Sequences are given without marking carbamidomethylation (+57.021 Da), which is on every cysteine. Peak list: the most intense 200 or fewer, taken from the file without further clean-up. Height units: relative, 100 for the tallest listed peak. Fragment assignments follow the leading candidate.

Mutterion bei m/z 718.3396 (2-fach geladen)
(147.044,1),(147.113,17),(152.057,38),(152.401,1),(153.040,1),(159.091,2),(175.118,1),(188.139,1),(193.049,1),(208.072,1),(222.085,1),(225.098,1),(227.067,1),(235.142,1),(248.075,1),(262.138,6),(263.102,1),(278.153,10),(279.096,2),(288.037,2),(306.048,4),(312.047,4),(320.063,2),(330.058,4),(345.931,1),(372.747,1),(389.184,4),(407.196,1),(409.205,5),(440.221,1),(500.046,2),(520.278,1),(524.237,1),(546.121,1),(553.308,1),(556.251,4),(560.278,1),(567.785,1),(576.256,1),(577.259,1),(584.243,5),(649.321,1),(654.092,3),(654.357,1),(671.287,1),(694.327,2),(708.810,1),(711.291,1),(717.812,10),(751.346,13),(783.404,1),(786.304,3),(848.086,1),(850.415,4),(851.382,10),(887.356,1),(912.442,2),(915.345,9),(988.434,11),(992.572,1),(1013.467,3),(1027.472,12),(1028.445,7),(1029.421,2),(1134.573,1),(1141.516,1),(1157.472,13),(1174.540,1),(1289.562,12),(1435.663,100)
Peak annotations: 147.113 y1, 262.138 y2, 409.205 y3, 524.237 y4, 440.221 b4, 553.308 b5, 654.357 b6, 783.404 b7, 912.442 b8, 1027.472 b9, 1174.540 b10, 1289.562 b11, 1435.663 precursor
Matches:
1. [+26.0157]-RAGELTEEDFDK	30%

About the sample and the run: The material is from Caenorhabditis elegans. The sample: material: whole worm lysate, RNA bait pulldown; time: gravid adult; medium: NGM plates with E. coli HB101. Protein digestion was performed with trypsin. Data acquired on Q Exactive. Peaks come from MaxQuant's processed lists, in which most multiply charged fragments are given as 1+.